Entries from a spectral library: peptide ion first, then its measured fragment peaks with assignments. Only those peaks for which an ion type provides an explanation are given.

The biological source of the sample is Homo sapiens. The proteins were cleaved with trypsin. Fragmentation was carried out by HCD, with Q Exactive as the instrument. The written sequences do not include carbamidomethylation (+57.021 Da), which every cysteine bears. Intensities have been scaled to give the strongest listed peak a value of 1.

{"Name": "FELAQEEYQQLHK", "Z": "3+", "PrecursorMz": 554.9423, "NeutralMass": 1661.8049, "mz": [120.081, 129.102, 130.086, 136.076, 147.113, 157.133, 185.128, 200.103, 215.139, 243.135, 249.123, 251.149, 258.107, 266.161, 277.118, 284.171, 292.130, 313.188, 329.145, 387.153, 390.203, 397.255, 464.237, 508.294, 525.313, 537.759, 592.786, 593.284, 601.792, 636.353, 637.313, 653.375, 693.851, 758.380, 816.435, 927.459, 945.480, 1056.506, 1074.524, 1185.561, 1202.577, 1273.625], "intensity": [1.000, 0.058, 0.062, 0.185, 0.096, 0.074, 0.066, 0.109, 0.088, 0.032, 0.665, 0.044, 0.062, 0.102, 0.434, 0.251, 0.031, 0.056, 0.051, 0.035, 0.056, 0.076, 0.034, 0.044, 0.092, 0.041, 0.137, 0.224, 0.078, 0.039, 0.126, 0.083, 0.073, 0.032, 0.189, 0.033, 0.146, 0.077, 0.203, 0.071, 0.038, 0.039], "assignment": ["imm F", "y1-H2O+", "y1-NH3+", "imm Y", "y1+", "int(LA-CO)", "int(LA)", "int(AQ)", "int(EL-CO)", "int(EL)", "a2+", "int(LH)", "int(QE)", "y2-H2O+", "b2+", "y2+", "int(YQ)", "int(LAQ)", "int(AQE)", "int(QEE)", "b3+", "y3+", "y7-H2O++", "y4-NH3+", "y4+", "y8++", "y9-H2O++", "y9-NH3++", "y9++", "y5-NH3+", "y10++", "y5+", "y11++", "y12++", "y6+", "y7-H2O+", "y7+", "y8-H2O+", "y8+", "y9-NH3+", "y9+", "y10+"]}
Certainty: 0.99

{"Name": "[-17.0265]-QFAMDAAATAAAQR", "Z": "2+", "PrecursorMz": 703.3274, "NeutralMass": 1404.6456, "mz": [120.081, 175.119, 318.111, 330.144, 445.255, 516.287, 576.211, 617.335, 647.247, 688.372, 718.286, 759.405, 830.447, 945.466, 946.475], "intensity": [0.627, 0.498, 0.515, 0.720, 0.371, 0.489, 0.639, 0.775, 0.495, 1.000, 0.313, 0.605, 0.426, 0.290, 0.323], "assignment": ["imm F", "y1+", "int(AMD)", "b3+", "y4+", "y5+", "b5+", "y6+", "b6+", "y7+", "b7+", "y8+", "y9+", "y10+", "y10+ isotope"]}
Certainty: 0.99

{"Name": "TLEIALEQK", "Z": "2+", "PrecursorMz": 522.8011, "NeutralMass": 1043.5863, "mz": [74.061, 84.045, 84.081, 86.097, 101.071, 102.055, 129.103, 130.086, 147.113, 185.129, 187.144, 197.129, 215.139, 243.134, 257.162, 258.145, 275.171, 314.171, 344.182, 386.204, 404.212, 427.255, 517.298, 588.334, 701.418, 812.451, 830.459], "intensity": [0.070, 0.116, 0.113, 0.909, 0.234, 0.098, 0.121, 0.052, 0.072, 0.032, 1.000, 0.062, 0.352, 0.081, 0.047, 0.041, 0.073, 0.036, 0.098, 0.053, 0.061, 0.032, 0.050, 0.151, 0.122, 0.030, 0.240], "assignment": ["a1+", "imm E-H2O", "imm K-NH3", "imm L/I", "imm Q", "imm E", "y1-H2O+", "y1-NH3+", "y1+", "int(IA)", "a2+", "b2-H2O+", "b2+", "int(LE)", "y2-H2O+", "y2-NH3+", "y2+", "int(EIA)", "b3+", "y3-H2O+", "y3+", "int(LEIA)", "y4+", "y5+", "y6+", "y7-H2O+", "y7+"]}
Certainty: 0.99

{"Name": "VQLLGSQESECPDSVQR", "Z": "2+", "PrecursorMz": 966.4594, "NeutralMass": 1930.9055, "mz": [228.134, 341.219, 489.279, 701.359, 861.388, 1077.466, 1206.511, 1478.610], "intensity": [0.679, 0.642, 0.323, 0.337, 0.337, 0.283, 0.258, 1.000], "assignment": ["b2+", "b3+", "y4+", "y6+", "y7+", "y9+", "y10+", "y13+"]}
Certainty: 0.99